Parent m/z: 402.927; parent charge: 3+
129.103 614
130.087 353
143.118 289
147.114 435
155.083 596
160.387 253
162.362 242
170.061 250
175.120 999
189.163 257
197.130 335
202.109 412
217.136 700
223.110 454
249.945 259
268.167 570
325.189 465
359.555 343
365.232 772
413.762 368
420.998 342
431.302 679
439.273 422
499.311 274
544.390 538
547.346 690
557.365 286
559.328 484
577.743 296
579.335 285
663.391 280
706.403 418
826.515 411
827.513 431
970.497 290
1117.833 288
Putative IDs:
1. LPGIGPQIVK(cam)K (prob. 0.75)
Precursor neutral mass: 1205.759 Da
Explained peaks:
  147.114 y(1)
  431.302 y(3)
  544.390 y(4)
  826.515 y(7)
  413.762 y(7) 2+
  547.346 y(10) 2+
  365.232 y(10) 3+
  268.167 b(3)
  663.391 b(7)
  129.103 y(1)-H2O
  130.087 y(1)-NH3
  325.189 int(PGIG)
  827.513 y(7) M+1

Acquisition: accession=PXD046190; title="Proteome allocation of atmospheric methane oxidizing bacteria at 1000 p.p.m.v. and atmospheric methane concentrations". The study covers Methylocystis rosea SV97 and Methylocapsa palsarum. The study asks how atmospheric methane-oxidizing bacteria adjust their proteome to grow on air. Filter cultures of three strains (Methylocapsa gorgona MG08, Methylocystis rosea SV97, Methylocapsa palsarum NE2) were grown on air (~1.9 p.p.m.v. CH4) for seven months or on ~1000 p.p.m.v. CH4 in air for two weeks. Their proteomes were compared by label-free LC-MS/MS. Sample conditions: strain: MG08; material: cells from filter culture. The digesting enzyme was trypsin. Data were collected with HCD fragmentation on Orbitrap Exploris 480.